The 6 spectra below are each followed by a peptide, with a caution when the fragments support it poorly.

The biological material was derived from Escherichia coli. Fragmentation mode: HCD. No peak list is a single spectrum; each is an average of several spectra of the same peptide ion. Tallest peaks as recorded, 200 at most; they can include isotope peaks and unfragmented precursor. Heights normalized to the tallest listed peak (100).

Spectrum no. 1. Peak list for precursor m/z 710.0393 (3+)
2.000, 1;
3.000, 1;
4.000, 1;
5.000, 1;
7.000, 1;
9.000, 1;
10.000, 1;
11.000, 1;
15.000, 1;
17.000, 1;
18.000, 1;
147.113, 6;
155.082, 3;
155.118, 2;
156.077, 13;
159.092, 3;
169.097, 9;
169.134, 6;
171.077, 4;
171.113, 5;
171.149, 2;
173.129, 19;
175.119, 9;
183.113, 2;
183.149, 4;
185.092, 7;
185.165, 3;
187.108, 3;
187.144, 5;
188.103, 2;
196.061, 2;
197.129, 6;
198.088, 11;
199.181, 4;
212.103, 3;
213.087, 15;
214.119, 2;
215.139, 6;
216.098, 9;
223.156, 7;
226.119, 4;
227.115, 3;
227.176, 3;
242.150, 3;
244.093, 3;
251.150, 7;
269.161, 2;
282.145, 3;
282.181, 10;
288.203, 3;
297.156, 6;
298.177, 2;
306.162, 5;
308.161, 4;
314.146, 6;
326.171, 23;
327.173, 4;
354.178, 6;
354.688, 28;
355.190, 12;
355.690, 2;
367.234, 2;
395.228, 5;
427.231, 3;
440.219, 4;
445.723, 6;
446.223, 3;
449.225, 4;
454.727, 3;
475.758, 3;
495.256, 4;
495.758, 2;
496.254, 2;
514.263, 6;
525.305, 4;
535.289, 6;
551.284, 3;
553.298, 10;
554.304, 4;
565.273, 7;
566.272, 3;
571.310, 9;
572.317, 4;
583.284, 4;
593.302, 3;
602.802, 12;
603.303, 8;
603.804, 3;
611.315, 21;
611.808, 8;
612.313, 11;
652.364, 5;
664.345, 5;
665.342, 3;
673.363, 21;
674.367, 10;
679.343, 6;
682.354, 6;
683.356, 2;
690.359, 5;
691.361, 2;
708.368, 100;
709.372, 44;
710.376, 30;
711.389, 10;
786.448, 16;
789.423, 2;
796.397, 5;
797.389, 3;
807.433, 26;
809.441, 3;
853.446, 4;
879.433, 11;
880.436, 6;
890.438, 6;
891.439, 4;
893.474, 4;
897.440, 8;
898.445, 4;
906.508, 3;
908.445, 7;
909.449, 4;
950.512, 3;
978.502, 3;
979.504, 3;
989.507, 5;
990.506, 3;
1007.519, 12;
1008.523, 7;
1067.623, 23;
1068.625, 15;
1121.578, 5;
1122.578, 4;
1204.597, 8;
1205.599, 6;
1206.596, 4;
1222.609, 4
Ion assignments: 708.37 = y7; 709.37 = y7 13C; 710.38 = y7 13C2; 354.69 = y7++; 807.43 = y8; 326.17 = b3; 611.32 = y6; 213.09 = b2; 156.08 = y1; 1007.52 = b10; 355.19 = y7++ 13C; 198.09 = internal NT-H2O; 612.31 = y6 13C; 553.30 = internal PPSLSA; 711.39 = y7 13C3; 216.10 = internal NT; 1204.60 = b12-H2O; 908.45 = b9; 1008.52 = b10 13C; 185.09 = a2; 314.15 = y3; 890.44 = b9-H2O; 197.13 = internal VP; 354.18 = internal PGAQ; 297.16 = y6-H2O++; 169.13 = internal VP-CO; 1205.60 = b12-H2O 13C; 679.34 = b7; 514.26 = y5; 306.16 = y6++; 690.36 = y7-H2O; 989.51 = b10-H2O; 395.23 = internal PPSL; 327.17 = b3 13C; 909.45 = b9 13C; 1206.60 = b12-H2O 13C2; 583.28 = internal PGAQQT; 554.30 = internal PPSLSA 13C; 308.16 = b3-H2O; 1222.61 = b12; 226.12 = internal PGA; 891.44 = b9-H2O 13C; 853.45 = y17++; 990.51 = b10-H2O 13C; 551.28 = b6; 906.51 = y9; 427.23 = y4; 227.12 = y2; 282.15 = internal PPS; 593.30 = y6-H2O; 155.08 = internal PG; 691.36 = y7-H2O 13C; 298.18 = a3; 355.69 = y7++ 13C2; 789.42 = y15++; 214.12 = y4++; 188.10 = internal NT-CO
Assignment: DPLPGAQQTVNTVVPPSLSAH
Est. probability: 99%
PTMs: none

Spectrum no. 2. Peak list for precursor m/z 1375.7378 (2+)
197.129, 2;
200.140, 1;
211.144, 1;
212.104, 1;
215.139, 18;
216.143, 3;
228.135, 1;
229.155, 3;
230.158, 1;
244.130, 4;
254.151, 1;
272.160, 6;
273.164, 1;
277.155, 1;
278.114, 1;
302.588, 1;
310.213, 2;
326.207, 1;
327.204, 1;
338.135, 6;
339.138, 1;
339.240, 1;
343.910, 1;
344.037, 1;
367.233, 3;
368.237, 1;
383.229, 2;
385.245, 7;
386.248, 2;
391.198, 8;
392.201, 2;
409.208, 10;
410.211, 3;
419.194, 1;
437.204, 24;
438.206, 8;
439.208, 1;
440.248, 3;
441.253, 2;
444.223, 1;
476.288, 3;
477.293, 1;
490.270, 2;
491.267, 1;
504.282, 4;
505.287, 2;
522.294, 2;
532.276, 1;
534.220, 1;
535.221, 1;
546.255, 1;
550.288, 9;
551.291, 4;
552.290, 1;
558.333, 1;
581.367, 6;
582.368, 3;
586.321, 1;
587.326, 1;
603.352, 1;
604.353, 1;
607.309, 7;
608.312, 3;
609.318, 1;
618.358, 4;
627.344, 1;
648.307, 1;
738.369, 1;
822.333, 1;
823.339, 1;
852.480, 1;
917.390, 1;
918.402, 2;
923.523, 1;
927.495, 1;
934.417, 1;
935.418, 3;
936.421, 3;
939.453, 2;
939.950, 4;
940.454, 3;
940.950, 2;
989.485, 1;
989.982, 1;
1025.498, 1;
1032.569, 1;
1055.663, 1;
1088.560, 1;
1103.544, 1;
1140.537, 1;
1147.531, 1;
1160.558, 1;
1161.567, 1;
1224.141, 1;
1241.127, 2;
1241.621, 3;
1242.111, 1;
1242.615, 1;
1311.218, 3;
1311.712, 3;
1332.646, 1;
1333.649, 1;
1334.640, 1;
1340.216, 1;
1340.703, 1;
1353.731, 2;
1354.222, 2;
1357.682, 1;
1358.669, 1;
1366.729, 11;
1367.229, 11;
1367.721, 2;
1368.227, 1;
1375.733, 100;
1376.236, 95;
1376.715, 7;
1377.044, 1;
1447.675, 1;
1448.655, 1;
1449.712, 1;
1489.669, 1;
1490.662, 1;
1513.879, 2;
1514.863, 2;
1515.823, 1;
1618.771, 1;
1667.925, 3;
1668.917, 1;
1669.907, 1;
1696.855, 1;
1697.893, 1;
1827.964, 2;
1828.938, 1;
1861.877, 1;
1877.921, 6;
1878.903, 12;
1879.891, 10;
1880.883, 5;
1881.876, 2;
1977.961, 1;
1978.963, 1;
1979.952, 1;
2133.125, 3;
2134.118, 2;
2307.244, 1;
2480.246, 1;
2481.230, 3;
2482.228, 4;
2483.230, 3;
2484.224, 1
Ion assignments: 1375.73 = prec++; 1376.24 = prec++ 13C; 1367.23 = prec-H2O++ 13C; 1366.73 = prec-H2O++; 1376.72 = prec++ 13C2; 618.36 = y6; 1311.22 = y25++; 1311.71 = y25++ 13C; 2133.13 = b20; 1367.72 = prec-H2O++ 13C2; 2134.12 = b20 13C; 1827.96 = y17; 2307.24 = y22; 1828.94 = y17 13C; 444.22 = b4; 1515.82 = y14; 738.37 = b14-H2O++; 923.52 = b9; 1368.23 = prec-H2O++ 13C3; 1224.14 = b23++
Assignment: EGTRPAVVIPTNEELVIAQDASRLTA
Est. probability: 60%

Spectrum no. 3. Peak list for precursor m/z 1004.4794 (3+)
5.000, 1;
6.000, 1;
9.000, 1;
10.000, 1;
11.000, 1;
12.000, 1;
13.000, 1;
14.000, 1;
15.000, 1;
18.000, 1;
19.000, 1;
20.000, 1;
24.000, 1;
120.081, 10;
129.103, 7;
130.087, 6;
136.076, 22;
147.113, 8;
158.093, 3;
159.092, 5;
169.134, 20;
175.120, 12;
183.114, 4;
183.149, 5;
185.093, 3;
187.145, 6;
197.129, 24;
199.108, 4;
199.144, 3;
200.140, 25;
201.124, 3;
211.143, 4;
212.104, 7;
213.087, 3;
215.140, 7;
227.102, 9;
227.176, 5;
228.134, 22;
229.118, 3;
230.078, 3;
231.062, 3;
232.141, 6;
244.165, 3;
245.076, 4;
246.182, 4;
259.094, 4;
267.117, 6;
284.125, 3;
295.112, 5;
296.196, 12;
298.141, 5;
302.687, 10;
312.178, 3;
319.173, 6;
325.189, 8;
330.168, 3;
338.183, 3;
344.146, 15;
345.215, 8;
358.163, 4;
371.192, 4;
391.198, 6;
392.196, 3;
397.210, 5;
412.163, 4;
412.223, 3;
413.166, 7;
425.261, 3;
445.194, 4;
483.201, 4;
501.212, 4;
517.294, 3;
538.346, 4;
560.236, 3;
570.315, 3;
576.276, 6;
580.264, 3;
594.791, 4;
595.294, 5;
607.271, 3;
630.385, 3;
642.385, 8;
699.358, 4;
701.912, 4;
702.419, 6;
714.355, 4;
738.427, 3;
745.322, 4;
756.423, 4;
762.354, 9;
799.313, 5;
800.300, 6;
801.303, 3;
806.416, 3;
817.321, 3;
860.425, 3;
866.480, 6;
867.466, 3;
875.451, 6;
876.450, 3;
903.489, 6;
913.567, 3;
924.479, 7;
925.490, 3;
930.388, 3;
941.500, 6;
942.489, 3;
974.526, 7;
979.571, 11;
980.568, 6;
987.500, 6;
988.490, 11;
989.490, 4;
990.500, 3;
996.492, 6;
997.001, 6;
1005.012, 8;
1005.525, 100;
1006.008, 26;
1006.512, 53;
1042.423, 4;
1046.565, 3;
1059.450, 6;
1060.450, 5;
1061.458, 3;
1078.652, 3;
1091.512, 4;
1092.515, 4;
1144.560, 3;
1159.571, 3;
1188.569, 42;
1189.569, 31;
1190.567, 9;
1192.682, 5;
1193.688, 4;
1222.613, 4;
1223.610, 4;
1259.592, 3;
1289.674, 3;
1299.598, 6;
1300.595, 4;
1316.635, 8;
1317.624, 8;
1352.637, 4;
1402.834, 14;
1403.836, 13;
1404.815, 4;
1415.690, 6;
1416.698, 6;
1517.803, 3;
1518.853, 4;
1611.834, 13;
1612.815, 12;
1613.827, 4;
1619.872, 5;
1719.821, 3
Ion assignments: 1188.57 = y10; 1189.57 = y10 13C; 1611.83 = y14; 175.12 = y1; 1612.82 = y14 13C; 296.20 = internal PVV; 1190.57 = y10 13C2; 762.35 = y6; 1316.64 = y11; 1317.62 = y11 13C; 325.19 = internal VQP; 1415.69 = y12; 1299.60 = y11-NH3; 232.14 = y2; 319.17 = y3; 1416.70 = y12 13C; 576.28 = y5; 875.45 = y7; 595.29 = y10++ 13C; 159.09 = imm W; 799.31 = b8; 745.32 = y6-NH3; 699.36 = y12-H2O++; 1091.51 = y9; 371.19 = internal GAIE; 1613.83 = y14 13C2; 1300.60 = y11-NH3 13C; 594.79 = y10++; 1092.52 = y9 13C; 330.17 = internal SEL; 213.09 = a2; 158.09 = y1-NH3; 876.45 = y7 13C; 412.22 = internal VQPS; 806.42 = y14++
Assignment: E[-18.0106]EMNNAGAIEVLM[+15.9949]PVVQPSELWQESGR
Est. probability: 70%
Other candidates: E[-18.0106]EM[+15.9949]NNAGAIEVLMPVVQPSELWQESGR 15%

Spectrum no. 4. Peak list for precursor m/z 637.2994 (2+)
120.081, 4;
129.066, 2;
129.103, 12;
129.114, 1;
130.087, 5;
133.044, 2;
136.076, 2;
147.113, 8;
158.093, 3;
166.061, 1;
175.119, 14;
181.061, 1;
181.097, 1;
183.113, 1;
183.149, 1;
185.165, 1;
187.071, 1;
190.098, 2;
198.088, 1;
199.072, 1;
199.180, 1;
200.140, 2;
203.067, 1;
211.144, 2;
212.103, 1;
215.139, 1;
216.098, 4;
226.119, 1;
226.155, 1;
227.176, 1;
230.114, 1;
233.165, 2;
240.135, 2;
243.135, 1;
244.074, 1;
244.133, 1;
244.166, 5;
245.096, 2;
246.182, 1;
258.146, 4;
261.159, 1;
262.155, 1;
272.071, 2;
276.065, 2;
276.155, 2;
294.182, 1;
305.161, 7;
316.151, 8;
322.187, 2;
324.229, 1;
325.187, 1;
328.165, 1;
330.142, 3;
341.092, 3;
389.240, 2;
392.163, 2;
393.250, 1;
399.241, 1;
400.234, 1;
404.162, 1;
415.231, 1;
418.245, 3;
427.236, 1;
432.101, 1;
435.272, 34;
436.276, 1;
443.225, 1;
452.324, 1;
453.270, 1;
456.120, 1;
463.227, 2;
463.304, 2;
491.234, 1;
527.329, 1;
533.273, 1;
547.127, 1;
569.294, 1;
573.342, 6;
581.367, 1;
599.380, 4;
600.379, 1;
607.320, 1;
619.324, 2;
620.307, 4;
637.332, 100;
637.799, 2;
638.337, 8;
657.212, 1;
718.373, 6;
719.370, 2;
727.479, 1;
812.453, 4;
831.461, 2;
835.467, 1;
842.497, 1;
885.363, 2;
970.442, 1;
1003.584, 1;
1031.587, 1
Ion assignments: 129.10 = y1-H2O; 147.11 = y1; 130.09 = y1-NH3; 258.15 = y2-H2O; 599.38 = y5; 133.04 = imm C(cam); 276.16 = y2; 272.07 = b2; 389.24 = y3; 885.36 = b7; 244.07 = a2; 727.48 = y6; 600.38 = y5 13C; 547.13 = b4; 657.21 = b5-H2O; 432.10 = b3; 581.37 = y5-H2O; 842.50 = y7
Assignment: E[-18.0106]C[+57.0215]C[+57.0215]DKPLLEK
Est. probability: 99%
PTMs: cyclisation to pyroglutamate on E1, carbamidomethylation on C2 and carbamidomethylation on C3

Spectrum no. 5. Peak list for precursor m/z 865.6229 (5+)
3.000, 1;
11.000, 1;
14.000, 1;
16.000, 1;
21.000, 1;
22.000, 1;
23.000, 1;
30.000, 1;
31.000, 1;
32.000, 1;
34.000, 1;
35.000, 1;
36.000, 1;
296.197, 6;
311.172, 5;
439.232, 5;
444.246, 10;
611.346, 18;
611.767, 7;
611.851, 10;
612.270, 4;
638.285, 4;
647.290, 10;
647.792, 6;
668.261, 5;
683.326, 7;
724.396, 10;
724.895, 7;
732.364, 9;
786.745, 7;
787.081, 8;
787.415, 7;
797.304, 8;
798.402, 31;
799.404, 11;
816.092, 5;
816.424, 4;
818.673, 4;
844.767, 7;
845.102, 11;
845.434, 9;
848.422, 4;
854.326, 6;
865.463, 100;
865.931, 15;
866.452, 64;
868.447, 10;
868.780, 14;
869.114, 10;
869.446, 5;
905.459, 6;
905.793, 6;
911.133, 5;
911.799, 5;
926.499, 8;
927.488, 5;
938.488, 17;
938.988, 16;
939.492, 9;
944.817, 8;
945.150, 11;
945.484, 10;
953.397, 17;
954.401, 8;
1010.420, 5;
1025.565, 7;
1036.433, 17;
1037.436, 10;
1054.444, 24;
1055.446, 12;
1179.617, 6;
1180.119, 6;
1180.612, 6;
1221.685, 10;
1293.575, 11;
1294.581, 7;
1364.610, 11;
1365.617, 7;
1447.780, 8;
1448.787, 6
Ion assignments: 798.40 = y8; 1054.44 = b10; 611.35 = y12++; 938.49 = y18++; 1036.43 = b10-H2O; 953.40 = b9; 938.99 = y18++ 13C; 868.78 = y25+++ 13C; 1055.45 = b10 13C; 945.15 = y27+++ 13C; 845.10 = y24+++ 13C; 1364.61 = b14; 799.40 = y8 13C; 1293.58 = b13; 869.11 = y25+++ 13C2; 1221.69 = y12; 945.48 = y27+++ 13C2; 724.40 = y14++; 611.85 = y12++ 13C; 868.45 = y25+++; 647.29 = b13++; 1037.44 = b10-H2O 13C; 444.25 = y4; 939.49 = y18++ 13C2; 845.43 = y24+++ 13C2; 787.08 = y22+++ 13C; 926.50 = y9; 797.30 = b7; 1447.78 = y14; 954.40 = b9 13C; 944.82 = y27+++; 844.77 = y24+++; 786.75 = y22+++; 611.77 = b12++; 724.90 = y14++ 13C; 1365.62 = b14 13C; 787.42 = y22+++ 13C2; 1025.57 = y10; 1294.58 = b13 13C; 854.33 = b8; 296.20 = internal PVV; 1179.62 = y22++; 647.79 = b13++ 13C; 1180.12 = y22++ 13C; 1180.61 = y22++ 13C2; 1448.79 = y14 13C; 668.26 = b6; 439.23 = internal PAAAQ; 911.13 = y26+++; 311.17 = internal PAAA; 927.49 = y9 13C; 869.45 = y25+++ 13C3; 612.27 = b12++ 13C; 638.29 = b13-H2O++
Assignment: DNETAHEGVTPAAAQTQASSPEQKPETTPEPVVKPAADAEPK
Est. probability: 90%
PTMs: none

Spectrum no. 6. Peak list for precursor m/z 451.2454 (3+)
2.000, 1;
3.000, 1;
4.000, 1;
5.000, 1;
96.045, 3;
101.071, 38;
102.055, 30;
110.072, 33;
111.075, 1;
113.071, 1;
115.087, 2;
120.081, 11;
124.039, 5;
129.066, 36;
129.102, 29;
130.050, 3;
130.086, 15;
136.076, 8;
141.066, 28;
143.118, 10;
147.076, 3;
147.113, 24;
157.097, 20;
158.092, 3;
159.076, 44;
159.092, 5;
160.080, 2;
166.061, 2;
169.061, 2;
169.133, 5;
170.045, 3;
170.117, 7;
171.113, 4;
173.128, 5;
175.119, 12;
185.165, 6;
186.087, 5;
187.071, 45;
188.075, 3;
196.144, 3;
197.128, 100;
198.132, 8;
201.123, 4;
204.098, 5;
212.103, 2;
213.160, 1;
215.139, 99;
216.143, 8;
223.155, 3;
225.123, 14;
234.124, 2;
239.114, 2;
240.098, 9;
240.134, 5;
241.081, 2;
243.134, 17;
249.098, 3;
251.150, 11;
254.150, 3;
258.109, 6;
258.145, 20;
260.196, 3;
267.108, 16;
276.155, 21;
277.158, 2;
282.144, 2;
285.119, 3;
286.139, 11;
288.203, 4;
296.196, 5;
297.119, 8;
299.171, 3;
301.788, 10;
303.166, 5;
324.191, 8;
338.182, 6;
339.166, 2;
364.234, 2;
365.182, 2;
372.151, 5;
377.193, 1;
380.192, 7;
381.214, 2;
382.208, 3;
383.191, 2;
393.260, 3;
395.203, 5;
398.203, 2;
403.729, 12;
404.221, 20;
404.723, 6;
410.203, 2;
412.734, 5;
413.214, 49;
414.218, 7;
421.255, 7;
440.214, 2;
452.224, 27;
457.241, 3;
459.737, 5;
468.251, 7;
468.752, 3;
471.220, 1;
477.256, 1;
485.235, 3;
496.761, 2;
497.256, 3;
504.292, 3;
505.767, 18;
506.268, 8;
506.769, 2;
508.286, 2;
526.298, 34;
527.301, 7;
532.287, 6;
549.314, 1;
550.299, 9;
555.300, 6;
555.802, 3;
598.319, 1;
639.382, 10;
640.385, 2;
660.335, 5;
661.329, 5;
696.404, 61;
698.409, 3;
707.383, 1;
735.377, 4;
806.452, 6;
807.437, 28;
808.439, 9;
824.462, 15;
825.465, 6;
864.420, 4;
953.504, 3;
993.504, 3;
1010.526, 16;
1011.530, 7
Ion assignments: 215.14 = a2; 696.40 = y6; 413.21 = y3; 187.07 = internal GE; 159.08 = internal GE-CO; 101.07 = imm Q; 526.30 = y4; 110.07 = imm H; 102.06 = a1; 129.10 = y1-H2O; 807.44 = y7-NH3; 147.11 = y1; 276.16 = y2; 157.10 = internal VG; 404.22 = y7-NH3++; 258.15 = y2-H2O; 505.77 = y9++; 243.13 = b2; 1010.53 = y9; 267.11 = internal HE; 824.46 = y7; 130.09 = y1-NH3; 225.12 = b2-H2O; 403.73 = y7-H2O++; 251.15 = internal LH; 286.14 = internal VGE; 639.38 = y5; 143.12 = internal GL-CO; 808.44 = y7-NH3 13C; 240.10 = internal EQ-H2O; 216.14 = a2 13C; 506.27 = y9++ 13C; 324.19 = b3-H2O; 468.25 = y8-H2O++; 527.30 = y4 13C; 380.19 = internal LHE; 414.22 = y3 13C; 1011.53 = y9 13C; 421.26 = internal GLLH; 404.72 = y7-NH3++ 13C; 185.17 = internal IV-CO; 806.45 = y7-H2O; 258.11 = internal EQ; 555.30 = y10++; 825.47 = y7 13C; 372.15 = internal GEQG; 186.09 = internal QG; 412.73 = y7++; 395.20 = y3-H2O; 171.11 = internal GL; 223.16 = internal LH-CO; 468.75 = y8-H2O++ 13C; 953.50 = y8; 497.26 = y9-NH3++; 158.09 = internal QG-CO; 299.17 = internal QGL; 993.50 = y9-NH3; 555.80 = y10++ 13C; 188.08 = internal GE 13C; 249.10 = internal HE-H2O; 239.11 = internal HE-CO; 640.39 = y5 13C; 169.06 = internal GE-H2O; 496.76 = y9-H2O++; 381.21 = b4-H2O; 160.08 = internal GE-CO 13C; 508.29 = y4-H2O; 277.16 = y2 13C; 506.77 = y9++ 13C2; 364.23 = internal LLH; 213.16 = internal IV; 477.26 = y8++; 111.08 = imm H 13C
Assignment: EIVGEQGLLHEK
Est. probability: 99%
PTMs: none